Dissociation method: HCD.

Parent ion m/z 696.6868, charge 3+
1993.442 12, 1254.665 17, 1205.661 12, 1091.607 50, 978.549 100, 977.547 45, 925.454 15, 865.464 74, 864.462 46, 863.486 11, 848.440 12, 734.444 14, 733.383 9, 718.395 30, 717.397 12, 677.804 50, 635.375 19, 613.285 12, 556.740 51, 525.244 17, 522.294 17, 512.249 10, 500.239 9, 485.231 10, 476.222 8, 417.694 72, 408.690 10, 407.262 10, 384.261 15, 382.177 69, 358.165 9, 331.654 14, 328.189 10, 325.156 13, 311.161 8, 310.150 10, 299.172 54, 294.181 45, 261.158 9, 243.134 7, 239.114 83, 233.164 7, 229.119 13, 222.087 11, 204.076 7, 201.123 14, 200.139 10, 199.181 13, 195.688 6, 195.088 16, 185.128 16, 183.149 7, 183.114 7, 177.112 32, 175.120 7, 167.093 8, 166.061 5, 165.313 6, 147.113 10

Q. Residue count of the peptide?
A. Peptide length = 18 residues.

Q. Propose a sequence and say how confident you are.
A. THATTHNAYDLEVIDIFK
Assignment confidence: 0.99

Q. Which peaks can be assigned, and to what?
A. 147.113 y1, 201.123 internal-DL-CO, 229.119 internal-DL, 233.164 internal-IF-CO, 239.114 b2, 243.134 internal-LE, 261.158 internal-IF, 294.181 y2, 310.150 b3, 325.156 b6++, 328.189 internal-VID, 382.177 b7++, 407.262 y3, 408.690 b8-H2O++, 417.694 b8++, 512.249 b5, 522.294 y4, 556.740 b10++, 613.285 b11++, 635.375 y5, 677.804 b12++, 734.444 y6, 863.486 y7, 1091.607 y9, 1254.665 y10